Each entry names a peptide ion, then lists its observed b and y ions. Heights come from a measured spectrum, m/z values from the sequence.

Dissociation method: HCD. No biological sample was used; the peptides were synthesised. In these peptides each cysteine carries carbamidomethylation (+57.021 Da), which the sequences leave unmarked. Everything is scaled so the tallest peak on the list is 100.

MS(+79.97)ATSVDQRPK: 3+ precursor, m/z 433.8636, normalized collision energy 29
[
147.113, int 15 "y1"
244.166, int 20 "y2"
264.666, int 18 "y4²⁺"
299.046, int 3 "b2"
322.180, int 7 "y5²⁺"
371.714, int 9 "y6²⁺"
400.267, int 12 "y3"
415.230, int 30 "y7²⁺"
465.754, int 29 "y8²⁺"
501.272, int 8 "y9²⁺"
528.325, int 76 "y4"
584.772, int 3 "y10²⁺"
643.352, int 100 "y5"
742.421, int 33 "y6"
829.453, int 46 "y7"
930.500, int 6 "y8"
]

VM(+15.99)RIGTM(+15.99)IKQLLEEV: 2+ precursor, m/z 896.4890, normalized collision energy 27
[
376.171, int 19 "y3"
403.212, int 25 "b3"
516.296, int 23 "b4"
573.318, int 13 "b5"
595.823, int 36 "b10²⁺"
602.340, int 14 "y5"
652.365, int 54 "b11²⁺"
708.907, int 84 "b12²⁺"
730.398, int 26 "y6"
773.428, int 96 "b13²⁺"
837.950, int 100 "b14²⁺"
846.955, int 50 "y14²⁺"
858.493, int 23 "y7"
934.485, int 47 "b8"
1062.580, int 26 "b9"
1190.638, int 19 "b10"
1303.723, int 16 "b11"
]

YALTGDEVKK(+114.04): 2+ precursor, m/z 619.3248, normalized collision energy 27
[
235.108, int 91 "b2"
261.156, int 13 "y1"
348.192, int 21 "b3"
389.251, int 23 "y2"
445.733, int 10 "y7²⁺"
449.239, int 13 "b4"
488.319, int 12 "y3"
489.251, int 1 "b9²⁺"
502.275, int 25 "y8²⁺"
506.261, int 2 "b5"
537.793, int 5 "y9²⁺"
617.362, int 11 "y4"
621.288, int 2 "b6"
732.389, int 16 "y5"
750.330, int 2 "b7"
789.410, int 81 "y6"
849.399, int 3 "b8"
890.458, int 100 "y7"
977.494, int 2 "b9"
1003.542, int 42 "y8"
1074.579, int 11 "y9"
]

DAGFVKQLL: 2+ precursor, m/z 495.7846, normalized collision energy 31
[
132.102, int 90 "y1"
187.071, int 100 "b2"
244.093, int 71 "b3"
245.186, int 19 "y2"
373.245, int 14 "y3"
391.161, int 35 "b4"
490.230, int 29 "b5"
501.340, int 57 "y4"
600.408, int 48 "y5"
618.325, int 13 "b6"
746.383, int 100 "b7"
804.498, int 33 "y7"
859.467, int 30 "b8"
]

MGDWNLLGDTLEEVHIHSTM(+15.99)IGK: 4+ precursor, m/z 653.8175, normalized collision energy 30
[
147.113, int 8 "y1"
189.069, int 3 "b2"
204.134, int 10 "y2"
304.096, int 7 "b3"
317.218, int 7 "y3"
490.175, int 2 "b4"
520.271, int 8 "y9²⁺"
569.805, int 11 "y10²⁺"
604.218, int 30 "b5"
634.327, int 11 "y11²⁺"
652.333, int 9 "y6"
698.848, int 38 "y12²⁺"
717.302, int 46 "b6"
755.390, int 23 "y13²⁺"
789.392, int 19 "y7"
805.914, int 17 "y14²⁺"
863.427, int 18 "y15²⁺"
891.938, int 100 "y16²⁺"
902.476, int 10 "y8"
948.480, int 20 "y17²⁺"
1039.535, int 10 "y9"
1103.483, int 2 "b10"
1138.604, int 3 "y10"
]

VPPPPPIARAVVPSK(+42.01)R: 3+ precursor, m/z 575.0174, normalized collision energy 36
[
175.119, int 4 "y1"
197.128, int 7 "b2"
529.309, int 3 "y4"
618.383, int 13 "y11²⁺"
628.378, int 2 "y5"
666.909, int 33 "y12²⁺"
715.436, int 51 "y13²⁺"
763.962, int 100 "y14²⁺"
798.483, int 2 "y7"
812.488, int 2 "y15²⁺"
]

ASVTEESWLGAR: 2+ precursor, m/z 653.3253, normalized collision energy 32
[
159.076, int 15 "b2"
175.119, int 13 "y1"
246.156, int 5 "y2"
258.145, int 6 "b3"
303.178, int 38 "y3"
359.193, int 13 "b4"
416.262, int 25 "y4"
488.235, int 2 "b5"
524.757, int 3 "y9²⁺"
602.341, int 26 "y5"
689.373, int 61 "y6"
818.416, int 71 "y7"
947.458, int 64 "y8"
1048.506, int 100 "y9"
1147.574, int 10 "y10"
1234.606, int 1 "y11"
]

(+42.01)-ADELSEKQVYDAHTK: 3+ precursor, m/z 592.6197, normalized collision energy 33
[
147.113, int 38 "y1"
229.082, int 68 "b2"
248.160, int 36 "y2"
286.145, int 13 "y5²⁺"
358.124, int 55 "b3"
385.219, int 25 "y3"
456.257, int 52 "y4"
471.209, int 27 "b4"
545.288, int 19 "y9²⁺"
571.283, int 66 "y5"
653.325, int 43 "y11²⁺"
709.867, int 34 "y12²⁺"
734.347, int 100 "y6"
774.389, int 22 "y13²⁺"
831.902, int 30 "y14²⁺"
833.415, int 46 "y7"
961.474, int 34 "y8"
1089.569, int 12 "y9"
]

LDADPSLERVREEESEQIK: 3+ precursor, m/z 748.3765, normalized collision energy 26
[
229.118, int 31 "b2"
260.197, int 4 "y2"
300.155, int 9 "b3"
415.182, int 28 "b4"
512.235, int 1 "b5"
574.283, int 2 "y9²⁺"
623.817, int 1 "y10²⁺"
766.389, int 11 "y12²⁺"
822.931, int 4 "y13²⁺"
866.447, int 6 "y14²⁺"
914.974, int 100 "y15²⁺"
972.487, int 21 "y16²⁺"
1008.006, int 33 "y17²⁺"
1065.519, int 13 "y18²⁺"
]

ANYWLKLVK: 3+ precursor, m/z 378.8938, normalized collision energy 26
[
147.113, int 54 "y1"
186.087, int 24 "b2"
244.184, int 8 "y4²⁺"
246.181, int 20 "y2"
300.726, int 17 "y5²⁺"
349.151, int 4 "b3"
359.265, int 34 "y3"
393.765, int 30 "y6²⁺"
475.297, int 75 "y7²⁺"
487.360, int 37 "y4"
494.784, int 1 "b8²⁺"
532.319, int 37 "y8²⁺"
600.444, int 100 "y5"
786.524, int 73 "y6"
949.587, int 4 "y7"
]

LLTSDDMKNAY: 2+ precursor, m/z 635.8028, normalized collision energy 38
[
182.081, int 56 "y1"
227.175, int 100 "b2"
253.118, int 14 "y2"
328.223, int 13 "b3"
367.161, int 5 "y3"
472.195, int 11 "y8²⁺"
495.256, int 50 "y4"
626.297, int 19 "y5"
741.324, int 10 "y6"
856.351, int 9 "y7"
904.444, int 3 "b8"
943.383, int 10 "y8"
1018.487, int 2 "b9"
1044.430, int 13 "y9"
1089.525, int 2 "b10"
1157.514, int 3 "y10"
]

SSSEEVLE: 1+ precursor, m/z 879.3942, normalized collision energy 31
[
148.060, int 6 "y1"
175.071, int 9 "b2"
261.145, int 26 "y2"
360.213, int 5 "y3"
391.146, int 31 "b4"
489.255, int 5 "y4"
520.189, int 100 "b5"
619.257, int 55 "b6"
732.341, int 9 "b7"
]

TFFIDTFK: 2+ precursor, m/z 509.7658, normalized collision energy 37
[
147.113, int 40 "y1"
249.123, int 6 "b2"
294.181, int 65 "y2"
395.229, int 29 "y3"
510.256, int 100 "y4"
623.340, int 3 "y5"
770.408, int 6 "y6"
]